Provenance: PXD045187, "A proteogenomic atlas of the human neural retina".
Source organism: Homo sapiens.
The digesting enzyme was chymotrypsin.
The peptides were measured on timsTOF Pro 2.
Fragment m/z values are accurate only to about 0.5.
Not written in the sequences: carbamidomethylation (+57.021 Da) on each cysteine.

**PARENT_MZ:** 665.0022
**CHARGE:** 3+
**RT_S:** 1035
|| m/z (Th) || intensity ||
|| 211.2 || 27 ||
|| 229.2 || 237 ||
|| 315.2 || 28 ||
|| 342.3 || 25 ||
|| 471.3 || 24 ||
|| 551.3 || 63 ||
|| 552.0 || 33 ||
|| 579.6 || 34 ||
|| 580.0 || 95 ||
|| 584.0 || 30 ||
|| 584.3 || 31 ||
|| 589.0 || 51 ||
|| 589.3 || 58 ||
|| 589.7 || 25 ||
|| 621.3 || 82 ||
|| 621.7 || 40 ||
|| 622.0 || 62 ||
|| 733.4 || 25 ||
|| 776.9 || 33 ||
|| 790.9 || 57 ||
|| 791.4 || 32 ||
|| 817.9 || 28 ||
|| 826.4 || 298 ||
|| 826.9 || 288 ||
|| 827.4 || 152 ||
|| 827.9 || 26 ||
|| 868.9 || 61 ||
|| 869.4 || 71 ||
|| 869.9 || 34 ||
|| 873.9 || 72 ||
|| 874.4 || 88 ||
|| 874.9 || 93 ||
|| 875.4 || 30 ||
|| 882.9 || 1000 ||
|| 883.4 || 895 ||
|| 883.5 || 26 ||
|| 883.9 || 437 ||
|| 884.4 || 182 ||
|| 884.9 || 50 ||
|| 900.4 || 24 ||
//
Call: GEQEKEAQHKDQTAALPL
Posterior probability: 90%
Elemental formula: C84H137N25O31
Calculated monoisotopic mass: 1991.9912 Da
Error: -3.2 ppm
Precursor neutral mass: 1991.985 Da
Assignments:
mz,ion
211.2,y2-H2O
229.2,y2
315.2,b3
342.3,y3
621.3,b17³⁺
790.9,b14²⁺
826.4,b15²⁺
882.9,b16²⁺
900.4,b8